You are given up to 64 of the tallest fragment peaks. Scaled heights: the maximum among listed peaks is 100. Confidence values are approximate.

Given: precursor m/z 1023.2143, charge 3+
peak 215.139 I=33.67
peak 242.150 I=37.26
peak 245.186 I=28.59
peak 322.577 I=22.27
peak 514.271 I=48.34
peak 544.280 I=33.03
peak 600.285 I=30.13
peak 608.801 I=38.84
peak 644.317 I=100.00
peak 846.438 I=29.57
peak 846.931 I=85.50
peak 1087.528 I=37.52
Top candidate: VPSMVSTSLNAEALQYLQGYLQAASVTLL (confidence 60%) or another sequence or form (confidence 40%)
Fragment ions:
- 245.19: y2
- 514.27: b5
- 1087.53: b11

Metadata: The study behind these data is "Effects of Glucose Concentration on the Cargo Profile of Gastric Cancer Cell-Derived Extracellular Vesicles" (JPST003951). The sample under study is from Mus musculus. Sample details: strain: GAN-KP gastric cancer cells; material: extracellular vesicles from conditioned medium. The peptides result from digestion with trypsin. Spectra were acquired on Q Exactive.